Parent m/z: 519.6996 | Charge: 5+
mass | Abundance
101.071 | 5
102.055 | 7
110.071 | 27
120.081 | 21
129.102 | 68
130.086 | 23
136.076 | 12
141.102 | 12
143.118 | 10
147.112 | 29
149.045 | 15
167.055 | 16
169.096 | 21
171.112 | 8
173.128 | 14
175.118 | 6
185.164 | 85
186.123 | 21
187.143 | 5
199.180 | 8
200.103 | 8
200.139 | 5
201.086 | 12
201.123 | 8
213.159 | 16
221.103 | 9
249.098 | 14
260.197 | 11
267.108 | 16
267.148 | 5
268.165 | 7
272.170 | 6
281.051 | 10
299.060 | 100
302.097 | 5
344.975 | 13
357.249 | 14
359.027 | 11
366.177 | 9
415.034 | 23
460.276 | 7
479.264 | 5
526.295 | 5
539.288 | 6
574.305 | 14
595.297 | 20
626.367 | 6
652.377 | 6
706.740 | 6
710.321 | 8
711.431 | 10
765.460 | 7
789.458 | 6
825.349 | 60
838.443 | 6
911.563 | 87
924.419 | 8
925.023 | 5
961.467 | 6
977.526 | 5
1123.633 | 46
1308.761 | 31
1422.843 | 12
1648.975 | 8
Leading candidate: LVEHPAVAEAGVIGKPDPVRGEIIK (99%)
PTMs: none
Elemental formula: C117H196N32O34
Calculated mass: 2593.4592 Da
Error: +0.9 ppm
Explained intensity: 46%
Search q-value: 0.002
Observed mass: 2593.462 Da
Order not shown by the fragments: L1-V2, E3-H4, P5-V7, A8-E9, G11-V12, P16-D17, P18-E22
Matched peaks: 102.055 (imm(E)), 110.071 (imm(H)), 129.102 (y1-18), 130.086 (y1-17), 147.112 (y1), 185.164 (a2), 187.143 (y3^2+), 213.159 (b2), 260.197 (y2), 268.165 (internal-PAV), 366.177 (internal-VEH), 479.264 (b4), 539.288 (internal-PVRGE), 626.367 (y11^2+), 652.377 (internal-PVRGEI), 711.431 (y13^2+), 789.458 (y15^2+), 911.563 (y8), 925.023 (y18^2+), 1123.633 (y10), 1308.761 (y12), 1648.975 (y16)

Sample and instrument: Proteins were proteolysed with trypsin. Instrument for these spectra: Q Exactive. Multiply charged fragments may be listed at their singly charged m/z, since the data were charge-deconvoluted.